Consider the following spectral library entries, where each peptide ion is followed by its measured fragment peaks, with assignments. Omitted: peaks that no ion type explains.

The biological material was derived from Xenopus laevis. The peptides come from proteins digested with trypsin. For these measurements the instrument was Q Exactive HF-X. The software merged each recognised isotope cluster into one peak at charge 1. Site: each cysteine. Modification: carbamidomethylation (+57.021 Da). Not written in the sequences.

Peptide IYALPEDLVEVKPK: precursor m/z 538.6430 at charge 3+
129.1022 68 y1-H2O
130.0860 6 y1-NH3
136.0755 100 immonium Y
147.1125 20 y1
226.1545 6 y2-H2O
244.1651 30 y2
249.1594 55 a2
277.1538 24 b2
342.1284 40 PED internal
348.1908 23 b3
354.2479 6 y3-H2O
455.2125 12 LPED internal
471.3287 10 y4
600.3704 25 y5
683.3224 8 PEDLVE internal
699.4365 20 y6
927.5468 18 y8
1153.6429 83 y10
How sure: 99%